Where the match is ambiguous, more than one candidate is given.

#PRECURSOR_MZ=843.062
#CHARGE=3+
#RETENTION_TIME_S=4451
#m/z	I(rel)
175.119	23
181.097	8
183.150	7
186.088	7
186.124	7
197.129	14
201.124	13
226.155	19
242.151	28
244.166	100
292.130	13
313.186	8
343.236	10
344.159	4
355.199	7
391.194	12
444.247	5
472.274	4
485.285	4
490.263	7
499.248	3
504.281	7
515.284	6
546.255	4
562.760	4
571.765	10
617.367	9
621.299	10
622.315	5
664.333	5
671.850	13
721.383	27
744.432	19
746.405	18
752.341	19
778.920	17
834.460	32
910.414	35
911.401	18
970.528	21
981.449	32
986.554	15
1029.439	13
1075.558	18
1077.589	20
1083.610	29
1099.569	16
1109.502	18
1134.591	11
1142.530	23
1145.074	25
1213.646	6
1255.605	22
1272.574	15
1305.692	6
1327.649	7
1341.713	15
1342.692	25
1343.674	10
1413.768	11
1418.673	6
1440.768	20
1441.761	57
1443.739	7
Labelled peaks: 175.12 -> y1, 391.19 -> y3, 490.26 -> y4, 621.30 -> y5, 752.34 -> y6, 910.41 -> y8, 981.45 -> y9, 1109.50 -> y10, 1272.57 -> y11, 1029.44 -> b9, 1142.53 -> b10, 571.77 -> b10²⁺, 1255.61 -> b11, 1418.67 -> b12, 546.26 -> y10-H2O²⁺, 562.76 -> b10-H2O²⁺
Rank 1: GFNTDHQTQLLYQASAMMVESR
Conf.: 0.99
Alternatives: -
Modifications: none
Monoisotopic mass: 2526.1631 Da
Explained intensity: 25%
Bond coverage: 11 of 21
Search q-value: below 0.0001
Protein: DNA repair protein RAD51 homolog 1 (Rad51, Q08297)
Residues: 194-215
Organism: Mus musculus
Observed mass: 2526.164 Da
Order not shown by the fragments: G1-Q9, S15-A16, E20-S21

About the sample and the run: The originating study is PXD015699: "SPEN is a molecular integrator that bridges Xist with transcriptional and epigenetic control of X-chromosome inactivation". The specimen is from Mus musculus. Experimental condition: material: nuclear extract; extract: GFP-trap immunoprecipitate. Digestion: trypsin. MS instrument: Q Exactive HF-X | fragmentation: HCD.